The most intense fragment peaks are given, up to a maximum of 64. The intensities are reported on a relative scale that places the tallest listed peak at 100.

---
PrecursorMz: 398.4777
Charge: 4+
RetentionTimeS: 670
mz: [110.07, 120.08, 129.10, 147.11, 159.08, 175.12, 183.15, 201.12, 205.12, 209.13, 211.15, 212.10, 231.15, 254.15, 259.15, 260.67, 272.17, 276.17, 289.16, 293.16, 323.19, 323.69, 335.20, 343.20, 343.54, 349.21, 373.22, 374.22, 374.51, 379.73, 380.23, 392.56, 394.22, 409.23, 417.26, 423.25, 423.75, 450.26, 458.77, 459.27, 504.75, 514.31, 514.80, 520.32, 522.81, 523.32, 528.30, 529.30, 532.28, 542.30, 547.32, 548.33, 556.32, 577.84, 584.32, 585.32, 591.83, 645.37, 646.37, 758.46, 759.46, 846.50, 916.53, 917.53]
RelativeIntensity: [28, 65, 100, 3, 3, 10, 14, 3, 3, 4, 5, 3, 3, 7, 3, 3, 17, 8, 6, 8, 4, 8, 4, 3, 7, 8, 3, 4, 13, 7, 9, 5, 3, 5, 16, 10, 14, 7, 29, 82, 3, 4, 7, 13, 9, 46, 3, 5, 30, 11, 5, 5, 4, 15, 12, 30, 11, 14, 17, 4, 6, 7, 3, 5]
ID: ENRFKASLLDKNR [0.99]
Modified residues: none
Elemental formula: C68H115N23O21
Explained intensity: 28%
Source protein: Methylenetetrahydrofolate reductase (DEACI_0514, A0A8S0X389)
Species: Acididesulfobacillus acetoxydans
Measured neutral mass: 1589.882 Da
Order not fixed by the main ion series: E1-F4
What each peak is: 120.08 (F immonium); 532.28 (y4); 458.77 (y8²⁺); 417.26 (y3); 645.37 (y5); 423.25 (y7²⁺); 175.12 (y1); 522.81 (y9²⁺); 379.73 (y6²⁺); 450.26 (y8-NH3²⁺); 289.16 (y2); 758.46 (y6); 514.31 (y9-NH3²⁺); 323.19 (y5²⁺); 209.13 (y3²⁺); 394.22 (precursor-NH3⁴⁺); 916.53 (y8)

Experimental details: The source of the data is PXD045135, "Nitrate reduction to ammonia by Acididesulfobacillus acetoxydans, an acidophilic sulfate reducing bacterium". Sampled organism(s): Acididesulfobacillus acetoxydans. Conditions of this sample: strain: DSM 29876; material: cells; medium: anoxic basal medium with glycerol and yeast extract; time: mid-exponential phase; treatment: sulfate as electron acceptor (20 mM sulfate). The proteins underwent trypsin digestion. Fragmentation by HCD; spectra measured on Orbitrap Exploris 480.